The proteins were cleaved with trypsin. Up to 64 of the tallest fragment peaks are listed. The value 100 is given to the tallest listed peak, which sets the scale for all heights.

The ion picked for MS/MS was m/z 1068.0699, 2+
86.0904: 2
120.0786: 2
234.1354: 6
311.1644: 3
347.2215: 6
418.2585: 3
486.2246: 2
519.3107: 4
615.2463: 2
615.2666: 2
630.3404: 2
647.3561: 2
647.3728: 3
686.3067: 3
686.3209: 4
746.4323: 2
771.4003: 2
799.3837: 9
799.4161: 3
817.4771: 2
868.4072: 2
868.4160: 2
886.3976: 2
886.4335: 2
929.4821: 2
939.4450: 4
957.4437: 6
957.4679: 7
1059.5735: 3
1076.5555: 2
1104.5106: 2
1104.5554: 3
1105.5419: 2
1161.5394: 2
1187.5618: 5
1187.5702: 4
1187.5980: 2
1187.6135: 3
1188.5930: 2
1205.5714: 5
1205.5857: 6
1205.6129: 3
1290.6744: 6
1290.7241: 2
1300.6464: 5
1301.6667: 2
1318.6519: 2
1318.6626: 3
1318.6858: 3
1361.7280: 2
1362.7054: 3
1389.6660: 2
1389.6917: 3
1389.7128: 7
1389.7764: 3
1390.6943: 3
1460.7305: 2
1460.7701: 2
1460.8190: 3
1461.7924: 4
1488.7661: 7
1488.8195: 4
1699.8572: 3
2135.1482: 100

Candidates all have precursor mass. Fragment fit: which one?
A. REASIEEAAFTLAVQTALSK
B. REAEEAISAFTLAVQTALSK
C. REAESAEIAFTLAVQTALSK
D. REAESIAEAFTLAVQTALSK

REAEEAISAFTLAVQTALSK, option B. Matched b and y ions: 12 for A, 16 for B, 13 for C and 13 for D.

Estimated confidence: 99%
Fragment matches: 347.2215 [y3]; 418.2585 [y4]; 519.3107 [y5]; 647.3728 [y6]; 746.4323 [y7]; 817.4771 [y8]; 486.2246 [b4]; 615.2666 [b5]; 686.3067 [b6]; 799.3837 [b7]; 886.4335 [b8]; 957.4679 [b9]; 1104.5106 [b10]; 1205.5857 [b11]; 1318.6626 [b12]; 1389.6917 [b13]; 1488.7661 [b14]; 630.3404 [y6-NH3]; 868.4160 [b8-H2O]; 939.4450 [b9-H2O]; 1187.5702 [b11-H2O]; 1300.6464 [b12-H2O]; 1699.8572 [b16-H2O]; 771.4003 [a7]; 1460.7701 [a14]; 1059.5735 [precursor-NH3²⁺]; 120.0786 [immonium F]; 1390.6943 [b13+i]